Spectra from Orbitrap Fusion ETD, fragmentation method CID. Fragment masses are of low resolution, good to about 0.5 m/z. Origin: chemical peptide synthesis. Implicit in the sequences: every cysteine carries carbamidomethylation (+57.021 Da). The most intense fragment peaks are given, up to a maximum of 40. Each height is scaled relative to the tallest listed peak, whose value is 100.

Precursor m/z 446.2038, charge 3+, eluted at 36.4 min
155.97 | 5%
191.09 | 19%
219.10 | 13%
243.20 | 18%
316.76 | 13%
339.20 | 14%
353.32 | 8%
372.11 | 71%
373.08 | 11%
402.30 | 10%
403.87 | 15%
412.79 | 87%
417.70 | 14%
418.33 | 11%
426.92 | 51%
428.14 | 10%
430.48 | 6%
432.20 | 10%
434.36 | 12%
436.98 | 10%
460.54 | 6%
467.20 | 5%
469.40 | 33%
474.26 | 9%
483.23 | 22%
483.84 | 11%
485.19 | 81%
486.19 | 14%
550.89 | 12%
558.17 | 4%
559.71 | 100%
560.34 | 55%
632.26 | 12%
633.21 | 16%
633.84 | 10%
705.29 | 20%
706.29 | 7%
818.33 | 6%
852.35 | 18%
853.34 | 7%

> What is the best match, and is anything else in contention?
{"AFSHDFFLSEH": "99%"}

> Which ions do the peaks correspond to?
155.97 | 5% y1
191.09 | 19% a2
219.10 | 13% b2
243.20 | 18% y4^2+
316.76 | 13% y5^2+
339.20 | 14% unknown
353.32 | 8% b6^2+
372.11 | 71% y3
373.08 | 11% y3 iso1
402.30 | 10% unknown
403.87 | 15% unknown
412.79 | 87% unknown
417.70 | 14% b7-18^2+
418.33 | 11% unknown
426.92 | 51% b7^2+
428.14 | 10% unknown
430.48 | 6% unknown
432.20 | 10% unknown
434.36 | 12% unknown
436.98 | 10% unknown
460.54 | 6% unknown
467.20 | 5% y4-18
469.40 | 33% unknown
474.26 | 9% b8-18^2+
483.23 | 22% b8^2+
483.84 | 11% unknown
485.19 | 81% y4
486.19 | 14% y4 iso1
550.89 | 12% y9-18^2+
558.17 | 4% b5
559.71 | 100% y9^2+
560.34 | 55% unknown
632.26 | 12% y5
633.21 | 16% y10^2+
633.84 | 10% unknown
705.29 | 20% b6
706.29 | 7% b6 iso1
818.33 | 6% unknown
852.35 | 18% b7
853.34 | 7% b7 iso1

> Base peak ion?
mz=559.71; ion=y9^2+; description=the last 9 residues (SHDFFLSEH), charge 2+

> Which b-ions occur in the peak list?
b2, b5, b6, b7 and b8.